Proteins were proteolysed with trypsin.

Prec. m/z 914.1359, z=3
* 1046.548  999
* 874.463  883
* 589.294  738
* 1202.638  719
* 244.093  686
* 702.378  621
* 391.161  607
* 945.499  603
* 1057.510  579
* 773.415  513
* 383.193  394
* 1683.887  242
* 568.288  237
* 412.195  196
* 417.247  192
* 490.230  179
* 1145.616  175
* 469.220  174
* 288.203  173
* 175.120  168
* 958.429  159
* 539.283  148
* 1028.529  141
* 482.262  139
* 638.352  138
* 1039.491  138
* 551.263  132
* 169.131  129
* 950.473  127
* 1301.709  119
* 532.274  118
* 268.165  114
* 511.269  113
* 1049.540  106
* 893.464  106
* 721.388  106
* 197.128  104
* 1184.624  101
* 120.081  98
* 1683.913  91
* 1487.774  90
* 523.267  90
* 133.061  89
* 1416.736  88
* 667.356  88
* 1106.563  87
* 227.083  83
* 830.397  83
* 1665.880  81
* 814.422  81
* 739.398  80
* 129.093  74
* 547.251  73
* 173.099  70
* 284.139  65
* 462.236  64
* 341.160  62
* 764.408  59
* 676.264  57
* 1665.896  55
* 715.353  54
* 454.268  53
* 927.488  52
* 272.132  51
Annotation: {"1046.548": "y10", "874.463": "y8", "589.294": "y5", "1202.638": "y12", "244.093": "b2", "702.378": "y6", "391.161": "b3", "945.499": "y9", "1057.510": "b9", "773.415": "y7", "383.193": "int PVAD", "1683.887": "y17", "412.195": "int PWQ", "417.247": "y3", "490.230": "b4", "1145.616": "y11", "469.220": "int GPWQ", "288.203": "y2", "175.120": "y1", "539.283": "int PVADVG", "1028.529": "y10-H2O", "482.262": "int PVADV", "1039.491": "b9-H2O", "1301.709": "y13", "532.274": "y4", "268.165": "int PVA", "511.269": "int PWQV", "197.128": "int VP", "1184.624": "y12-H2O", "120.081": "immonium F", "1487.774": "y15", "1416.736": "y14", "1665.880": "y17-H2O", "547.251": "b5", "284.139": "int PW", "462.236": "a4", "341.160": "int GPW", "927.488": "y9-H2O"}
What it could be:
- DQFVGPWQVPVADVGVTATALGDEIR [confident]
Modified residues: none; Molecular formula: C123H190N32O39; Calculated monoisotopic mass: 2739.3868 Da; Order not fixed by the main ion series: D1-Q2, P6-V9, P10-V11